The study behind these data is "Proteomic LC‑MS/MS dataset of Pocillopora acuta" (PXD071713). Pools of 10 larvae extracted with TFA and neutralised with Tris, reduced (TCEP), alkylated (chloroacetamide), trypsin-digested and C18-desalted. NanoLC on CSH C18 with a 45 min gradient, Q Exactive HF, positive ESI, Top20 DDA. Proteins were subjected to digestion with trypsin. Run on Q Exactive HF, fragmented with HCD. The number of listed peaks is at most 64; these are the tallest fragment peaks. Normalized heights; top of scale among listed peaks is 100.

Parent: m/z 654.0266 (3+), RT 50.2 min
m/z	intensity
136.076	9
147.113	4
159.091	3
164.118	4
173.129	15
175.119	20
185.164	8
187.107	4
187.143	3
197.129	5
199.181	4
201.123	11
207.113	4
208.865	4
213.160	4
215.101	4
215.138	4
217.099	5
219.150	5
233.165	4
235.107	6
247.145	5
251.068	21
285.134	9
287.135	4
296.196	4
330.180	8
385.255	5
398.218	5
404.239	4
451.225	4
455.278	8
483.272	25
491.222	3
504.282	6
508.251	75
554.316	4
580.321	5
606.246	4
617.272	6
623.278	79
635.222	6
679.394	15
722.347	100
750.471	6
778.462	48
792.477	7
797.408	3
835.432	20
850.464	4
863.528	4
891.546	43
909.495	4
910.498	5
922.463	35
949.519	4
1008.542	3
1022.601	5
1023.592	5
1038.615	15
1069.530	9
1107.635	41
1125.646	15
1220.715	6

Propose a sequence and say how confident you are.
VFVHPVVLFSIVDGFER, probability 99%

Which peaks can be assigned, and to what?
internal-SI-CO 173.129, y1 175.119, internal-VL-CO 185.164, internal-VD-CO 187.107, internal-PV 197.129, internal-SI 201.123, internal-FS-CO 207.113, internal-VL 213.160, internal-VD 215.101, internal-FS-H2O 217.099, a2 219.150, internal-FS 235.107, b2 247.145, y2-NH3 287.135, internal-PVV 296.196, a4 455.278, b4 483.272, y4-NH3 491.222, y4 508.251, b10-H2O++ 554.316, b5 580.321, y5-NH3 606.246, y5 623.278, b6 679.394, y6 722.347, a7 750.471, b7 778.462, y7 835.432, b8 891.546, y8 922.463, b9 1038.615, y9 1069.530, b10-H2O 1107.635, b10 1125.646, b11-H2O 1220.715

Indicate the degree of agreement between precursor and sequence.
Computed m/z 654.0279, giving -2.0 ppm error.

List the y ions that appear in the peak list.
y1, y4, y5, y6, y7, y8 and y9.

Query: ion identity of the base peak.
m/z 722.347 = y6; the last 6 residues (VDGFER), charge 1+.

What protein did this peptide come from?
JAB1/MPN/MOV34 metalloenzyme domain-containing protein (pdam_00024526, A0A3M6U646, Pocillopora damicornis), residues 12 to 28 (shared; other genes: 1).